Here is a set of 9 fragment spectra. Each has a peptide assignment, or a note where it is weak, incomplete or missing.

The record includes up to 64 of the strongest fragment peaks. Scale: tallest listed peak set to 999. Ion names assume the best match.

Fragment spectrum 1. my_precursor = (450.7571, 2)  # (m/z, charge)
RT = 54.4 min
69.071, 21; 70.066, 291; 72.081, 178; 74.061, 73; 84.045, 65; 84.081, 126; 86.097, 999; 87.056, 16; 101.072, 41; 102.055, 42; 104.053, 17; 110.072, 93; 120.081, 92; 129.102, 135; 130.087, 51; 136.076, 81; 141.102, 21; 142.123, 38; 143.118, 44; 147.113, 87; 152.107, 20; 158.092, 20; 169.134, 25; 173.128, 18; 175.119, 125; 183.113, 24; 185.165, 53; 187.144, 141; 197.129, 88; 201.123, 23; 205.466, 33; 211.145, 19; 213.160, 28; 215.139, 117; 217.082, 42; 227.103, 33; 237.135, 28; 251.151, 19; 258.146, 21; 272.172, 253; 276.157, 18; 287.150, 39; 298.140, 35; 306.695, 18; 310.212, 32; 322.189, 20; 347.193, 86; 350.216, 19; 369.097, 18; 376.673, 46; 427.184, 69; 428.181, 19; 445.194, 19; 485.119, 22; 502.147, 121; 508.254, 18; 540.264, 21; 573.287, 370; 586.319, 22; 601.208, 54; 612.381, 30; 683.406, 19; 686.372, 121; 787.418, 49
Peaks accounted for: y(1) = 175.119, y(4) = 573.287, y(4)^2+ = 287.150, y(5) = 686.372, y(6) = 787.418, b(2) = 215.139, y(1)-NH3 = 158.092, b(2)-H2O = 197.129, b(3)-H2O = 310.212, a(2) = 187.144, internal LH = 251.151, immonium T = 74.061, immonium L/I = 86.097, immonium N = 87.056, immonium H = 110.072, immonium F = 120.081
Best hit: LTLHFNR, 45%

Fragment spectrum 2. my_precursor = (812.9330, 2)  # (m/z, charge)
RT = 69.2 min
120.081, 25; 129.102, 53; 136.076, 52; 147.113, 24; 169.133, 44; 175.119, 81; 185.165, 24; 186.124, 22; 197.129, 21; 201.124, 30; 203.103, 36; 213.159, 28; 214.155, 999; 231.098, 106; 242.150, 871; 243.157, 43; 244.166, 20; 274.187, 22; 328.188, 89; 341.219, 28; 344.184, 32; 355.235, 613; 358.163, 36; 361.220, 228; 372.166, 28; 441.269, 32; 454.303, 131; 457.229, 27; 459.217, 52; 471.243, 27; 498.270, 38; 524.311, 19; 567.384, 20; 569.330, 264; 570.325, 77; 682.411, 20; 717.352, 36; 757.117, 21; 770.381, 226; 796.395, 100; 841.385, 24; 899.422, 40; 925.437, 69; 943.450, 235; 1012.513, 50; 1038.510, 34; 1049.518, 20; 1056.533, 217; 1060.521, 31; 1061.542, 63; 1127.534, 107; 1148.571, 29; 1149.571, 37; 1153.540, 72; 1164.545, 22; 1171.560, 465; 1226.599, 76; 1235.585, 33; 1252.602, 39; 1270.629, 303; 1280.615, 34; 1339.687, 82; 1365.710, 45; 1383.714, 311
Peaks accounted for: no ion series assigned
Best hit: unassigned

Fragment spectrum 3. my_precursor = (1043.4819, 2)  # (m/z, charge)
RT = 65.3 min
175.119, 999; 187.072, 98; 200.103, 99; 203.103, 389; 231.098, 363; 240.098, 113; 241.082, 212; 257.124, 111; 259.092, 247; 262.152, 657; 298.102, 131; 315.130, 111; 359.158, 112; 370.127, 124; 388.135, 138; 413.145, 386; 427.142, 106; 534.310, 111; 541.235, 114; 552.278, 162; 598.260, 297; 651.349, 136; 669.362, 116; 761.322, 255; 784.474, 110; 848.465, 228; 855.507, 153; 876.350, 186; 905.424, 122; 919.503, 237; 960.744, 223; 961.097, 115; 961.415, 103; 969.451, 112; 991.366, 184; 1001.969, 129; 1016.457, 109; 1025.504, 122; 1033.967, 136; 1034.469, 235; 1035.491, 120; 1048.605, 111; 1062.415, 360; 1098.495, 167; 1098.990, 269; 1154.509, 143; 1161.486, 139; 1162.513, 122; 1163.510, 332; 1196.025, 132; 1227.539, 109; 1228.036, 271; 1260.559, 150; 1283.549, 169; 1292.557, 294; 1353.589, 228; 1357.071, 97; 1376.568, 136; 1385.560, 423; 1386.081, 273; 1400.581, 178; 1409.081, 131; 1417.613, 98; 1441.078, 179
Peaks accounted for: no ion series assigned
Best hit: unassigned

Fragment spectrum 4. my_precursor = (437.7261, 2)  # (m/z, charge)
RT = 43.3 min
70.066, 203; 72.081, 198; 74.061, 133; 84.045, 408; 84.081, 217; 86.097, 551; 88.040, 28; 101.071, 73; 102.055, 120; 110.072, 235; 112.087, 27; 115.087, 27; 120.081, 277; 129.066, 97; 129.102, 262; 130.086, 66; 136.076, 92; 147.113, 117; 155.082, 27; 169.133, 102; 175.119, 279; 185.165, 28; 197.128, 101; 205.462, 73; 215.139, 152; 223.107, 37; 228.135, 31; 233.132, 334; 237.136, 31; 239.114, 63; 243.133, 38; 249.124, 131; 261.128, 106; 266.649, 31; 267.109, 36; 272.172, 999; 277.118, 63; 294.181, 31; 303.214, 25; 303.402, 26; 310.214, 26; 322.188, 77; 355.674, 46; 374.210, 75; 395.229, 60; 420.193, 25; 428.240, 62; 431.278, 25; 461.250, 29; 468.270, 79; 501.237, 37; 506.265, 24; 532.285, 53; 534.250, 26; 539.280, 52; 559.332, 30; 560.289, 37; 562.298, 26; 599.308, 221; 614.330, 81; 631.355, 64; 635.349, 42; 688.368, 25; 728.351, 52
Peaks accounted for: no ion series assigned
Best hit: unidentified

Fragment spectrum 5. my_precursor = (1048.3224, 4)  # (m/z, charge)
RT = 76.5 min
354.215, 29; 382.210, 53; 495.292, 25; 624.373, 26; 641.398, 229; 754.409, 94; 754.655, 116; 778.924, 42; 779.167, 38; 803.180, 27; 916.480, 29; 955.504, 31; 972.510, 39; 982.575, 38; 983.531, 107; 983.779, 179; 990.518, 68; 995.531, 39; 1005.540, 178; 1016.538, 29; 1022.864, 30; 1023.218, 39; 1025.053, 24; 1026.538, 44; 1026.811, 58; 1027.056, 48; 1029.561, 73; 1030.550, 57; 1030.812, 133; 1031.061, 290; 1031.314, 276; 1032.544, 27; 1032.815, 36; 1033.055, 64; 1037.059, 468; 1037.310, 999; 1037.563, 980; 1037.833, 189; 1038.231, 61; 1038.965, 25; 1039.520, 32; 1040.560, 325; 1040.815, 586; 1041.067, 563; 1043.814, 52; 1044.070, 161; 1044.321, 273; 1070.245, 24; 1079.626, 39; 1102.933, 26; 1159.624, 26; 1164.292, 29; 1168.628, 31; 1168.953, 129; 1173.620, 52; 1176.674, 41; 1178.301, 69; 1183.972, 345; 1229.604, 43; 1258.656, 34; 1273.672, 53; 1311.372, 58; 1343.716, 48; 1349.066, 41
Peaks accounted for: no ion series assigned
Best hit: none found

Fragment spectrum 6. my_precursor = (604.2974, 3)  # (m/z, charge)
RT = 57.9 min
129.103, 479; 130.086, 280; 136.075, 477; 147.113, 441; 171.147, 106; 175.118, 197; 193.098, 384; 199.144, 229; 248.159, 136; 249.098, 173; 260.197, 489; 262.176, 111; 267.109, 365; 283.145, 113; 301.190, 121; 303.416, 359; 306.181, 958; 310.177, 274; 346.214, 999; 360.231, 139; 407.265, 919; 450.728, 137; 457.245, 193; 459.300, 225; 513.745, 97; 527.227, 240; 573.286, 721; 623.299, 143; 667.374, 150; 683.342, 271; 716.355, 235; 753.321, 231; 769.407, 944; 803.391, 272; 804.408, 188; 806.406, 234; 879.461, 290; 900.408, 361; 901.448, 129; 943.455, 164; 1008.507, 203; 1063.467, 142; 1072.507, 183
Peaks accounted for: no ion series assigned
Best hit: no reliable match

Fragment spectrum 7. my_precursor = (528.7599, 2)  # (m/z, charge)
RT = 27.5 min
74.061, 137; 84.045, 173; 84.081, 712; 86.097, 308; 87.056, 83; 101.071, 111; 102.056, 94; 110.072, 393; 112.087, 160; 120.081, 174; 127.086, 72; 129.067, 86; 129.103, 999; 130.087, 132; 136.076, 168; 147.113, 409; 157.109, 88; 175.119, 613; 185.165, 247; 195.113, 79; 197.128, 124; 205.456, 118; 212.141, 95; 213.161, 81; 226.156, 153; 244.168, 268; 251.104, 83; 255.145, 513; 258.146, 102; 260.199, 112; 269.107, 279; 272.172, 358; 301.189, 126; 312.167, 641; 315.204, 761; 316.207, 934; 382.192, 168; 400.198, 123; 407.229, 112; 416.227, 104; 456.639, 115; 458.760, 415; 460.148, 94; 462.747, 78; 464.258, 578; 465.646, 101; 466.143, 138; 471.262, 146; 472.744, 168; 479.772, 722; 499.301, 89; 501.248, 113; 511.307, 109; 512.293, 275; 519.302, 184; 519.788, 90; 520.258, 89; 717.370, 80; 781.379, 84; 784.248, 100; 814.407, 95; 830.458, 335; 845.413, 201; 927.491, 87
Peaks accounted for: no ion series assigned
Best hit: unassigned

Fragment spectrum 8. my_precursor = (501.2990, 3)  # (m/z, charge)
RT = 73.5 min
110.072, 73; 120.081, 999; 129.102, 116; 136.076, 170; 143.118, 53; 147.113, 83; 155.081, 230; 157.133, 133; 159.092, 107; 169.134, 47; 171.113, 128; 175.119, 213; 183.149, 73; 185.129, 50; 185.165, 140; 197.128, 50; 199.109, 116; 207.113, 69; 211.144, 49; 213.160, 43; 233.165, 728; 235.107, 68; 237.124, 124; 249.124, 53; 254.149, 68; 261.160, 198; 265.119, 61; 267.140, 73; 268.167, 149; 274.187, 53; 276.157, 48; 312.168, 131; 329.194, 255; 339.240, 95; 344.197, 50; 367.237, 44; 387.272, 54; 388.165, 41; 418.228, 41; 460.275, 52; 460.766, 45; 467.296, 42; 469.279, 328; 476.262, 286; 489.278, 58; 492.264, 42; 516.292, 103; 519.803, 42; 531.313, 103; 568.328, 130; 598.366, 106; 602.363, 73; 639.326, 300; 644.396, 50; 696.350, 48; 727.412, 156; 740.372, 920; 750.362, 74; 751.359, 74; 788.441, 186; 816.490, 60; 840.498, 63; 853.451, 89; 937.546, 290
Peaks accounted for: no ion series assigned
Best hit: no confident match

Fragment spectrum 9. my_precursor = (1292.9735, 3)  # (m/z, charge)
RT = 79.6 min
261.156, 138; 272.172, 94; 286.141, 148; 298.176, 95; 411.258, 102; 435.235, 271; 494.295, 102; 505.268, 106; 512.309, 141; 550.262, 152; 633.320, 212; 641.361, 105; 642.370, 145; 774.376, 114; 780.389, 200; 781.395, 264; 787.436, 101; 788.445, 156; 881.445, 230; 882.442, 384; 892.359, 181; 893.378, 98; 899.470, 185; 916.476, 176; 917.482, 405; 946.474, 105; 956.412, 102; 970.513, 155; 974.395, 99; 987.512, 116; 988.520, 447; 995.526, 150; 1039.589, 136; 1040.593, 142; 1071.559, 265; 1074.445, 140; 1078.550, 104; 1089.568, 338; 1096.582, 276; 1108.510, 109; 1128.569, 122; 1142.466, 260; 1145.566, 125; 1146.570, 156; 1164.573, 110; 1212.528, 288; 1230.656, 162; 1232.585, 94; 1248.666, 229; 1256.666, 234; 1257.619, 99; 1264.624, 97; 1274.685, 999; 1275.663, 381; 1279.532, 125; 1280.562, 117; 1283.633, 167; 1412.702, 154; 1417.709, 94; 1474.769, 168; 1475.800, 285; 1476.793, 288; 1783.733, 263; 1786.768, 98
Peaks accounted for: no ion series assigned
Best hit: no reliable match

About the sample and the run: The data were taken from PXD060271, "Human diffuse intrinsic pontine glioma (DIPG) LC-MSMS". Sample from Homo sapiens. Whole cell lysates pulled down with anti-Flag affinity gel; eluates run on SDS-PAGE, Coomassie-stained, all bands excised and in-gel digested; LC-MS/MS on Q Exactive HF; proteins searched against human UniProt at 1% FDR. Recorded for this sample: material: cells; extract: anti-Flag immunoprecipitation. Cleavage enzyme: trypsin. Acquisition details: instrument Q Exactive HF, fragmentation HCD.